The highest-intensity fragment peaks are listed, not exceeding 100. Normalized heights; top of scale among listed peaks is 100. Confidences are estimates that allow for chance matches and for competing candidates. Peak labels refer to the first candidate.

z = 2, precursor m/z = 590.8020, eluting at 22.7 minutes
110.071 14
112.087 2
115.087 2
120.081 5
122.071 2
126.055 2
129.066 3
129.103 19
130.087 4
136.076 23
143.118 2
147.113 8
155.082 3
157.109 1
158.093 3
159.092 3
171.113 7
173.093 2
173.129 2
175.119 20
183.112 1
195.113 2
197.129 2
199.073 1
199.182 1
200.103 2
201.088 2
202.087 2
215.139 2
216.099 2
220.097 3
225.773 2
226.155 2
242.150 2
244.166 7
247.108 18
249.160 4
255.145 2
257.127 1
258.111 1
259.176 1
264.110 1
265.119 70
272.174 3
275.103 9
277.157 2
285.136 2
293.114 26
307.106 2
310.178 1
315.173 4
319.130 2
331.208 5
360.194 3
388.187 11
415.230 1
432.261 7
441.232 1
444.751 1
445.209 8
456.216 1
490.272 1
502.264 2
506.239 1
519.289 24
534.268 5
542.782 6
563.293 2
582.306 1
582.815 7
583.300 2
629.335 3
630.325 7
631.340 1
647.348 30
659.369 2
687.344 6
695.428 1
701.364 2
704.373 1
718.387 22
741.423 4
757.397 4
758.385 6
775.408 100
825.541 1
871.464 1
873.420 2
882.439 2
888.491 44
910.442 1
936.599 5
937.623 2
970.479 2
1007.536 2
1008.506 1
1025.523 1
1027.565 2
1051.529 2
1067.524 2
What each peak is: [(112.087, "immonium R-17"), (129.066, "int. GA"), (136.076, "immonium Y"), (143.118, "int. LG-28"), (157.109, "y1-18"), (158.093, "y1-17"), (171.113, "int. LG"), (175.119, "y1"), (200.103, "int. AQ"), (216.099, "int. QS"), (242.150, "int. LGA"), (249.160, "int. YL-28"), (257.127, "int. GAQ"), (265.119, "a2"), (275.103, "b2-18"), (277.157, "int. YL"), (293.114, "b2"), (315.173, "y6-18^2"), (331.208, "y3"), (388.187, "b3-18"), (415.230, "y4-17"), (432.261, "y4"), (444.751, "y9^2"), (445.209, "b4-18"), (502.264, "y5-17"), (519.289, "y5"), (629.335, "y6-18"), (630.325, "y6-17"), (647.348, "y6"), (701.364, "y7-17"), (718.387, "y7"), (757.397, "y8-18"), (758.385, "y8-17"), (775.408, "y8"), (871.464, "y9-17"), (888.491, "y9")]
Rank 1: EYLGAQSTGVR, 99%
Mods: none; Elemental formula: C50H81N15O18; Error: +0.9 ppm; Share of listed intensity explained: 70%; Backbone bonds with an ion: 8 of 10; Order not fixed by the main ion series: E1-Y2, G9-V10

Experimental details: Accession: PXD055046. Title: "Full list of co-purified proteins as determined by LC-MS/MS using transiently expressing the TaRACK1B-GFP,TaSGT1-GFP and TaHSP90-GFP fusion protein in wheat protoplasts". The sample material stems from Triticum aestivum. Sample details: material: protoplasts; genotype: transient expression of TaSGT1-GFP; treatment: bait TaSGT1-GFP; time: 16 h after transfection; extract: immunoprecipitation eluate. Enzyme: trypsin. Note that fragmentation was by HCD.